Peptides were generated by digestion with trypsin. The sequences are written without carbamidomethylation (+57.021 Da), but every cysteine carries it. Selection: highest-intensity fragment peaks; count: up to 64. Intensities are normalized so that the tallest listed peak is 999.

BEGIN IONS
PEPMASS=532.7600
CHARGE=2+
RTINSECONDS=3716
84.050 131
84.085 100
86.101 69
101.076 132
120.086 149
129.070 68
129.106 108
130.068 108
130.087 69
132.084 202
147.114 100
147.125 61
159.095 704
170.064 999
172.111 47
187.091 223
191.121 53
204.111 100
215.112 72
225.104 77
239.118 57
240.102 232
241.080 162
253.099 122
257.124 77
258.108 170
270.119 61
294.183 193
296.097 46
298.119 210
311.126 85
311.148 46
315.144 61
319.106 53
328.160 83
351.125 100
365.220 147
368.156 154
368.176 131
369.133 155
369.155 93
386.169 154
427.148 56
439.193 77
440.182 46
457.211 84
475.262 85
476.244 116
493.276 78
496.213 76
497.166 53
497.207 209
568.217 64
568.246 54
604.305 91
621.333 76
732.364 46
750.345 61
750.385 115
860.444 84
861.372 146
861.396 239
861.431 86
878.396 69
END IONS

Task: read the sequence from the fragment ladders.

Since the precursor at m/z 532.7600 has charge 2+, its neutral mass is 1063.505 Da.

Take water plus a proton (19.018) as the start and read the y series from the C-terminus:
y1 147.114: +128.096 = K
y2 294.183: +147.069 = F
y3 365.220: +71.037 = A
y4 493.276: +128.056 = Q
y5 621.333: +128.057 = Q
y6 750.385: +129.052 = E
MH+ exceeds the last y ion by 314.13, corresponding to perhaps Q + W (order unknown)

Result: (314.13 Da)EQQAFK, incomplete where a mass is shown.

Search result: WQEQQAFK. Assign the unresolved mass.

WQ weighs 314.138, for the gap of 314.13.
The whole peptide comes to 1063.509 Da, against 1063.505 measured.

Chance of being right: 99%
Identified fragments: {"y1-NH3": 130.087, "y1": 147.114, "y2": 294.183, "b2-NH3": 298.119, "b2": 315.144, "y3": 365.220, "y4-NH3": 476.244, "y4": 493.276, "y5-NH3": 604.305, "y5": 621.333, "y6-H2O": 732.364, "y6": 750.385, "y7-NH3": 861.396}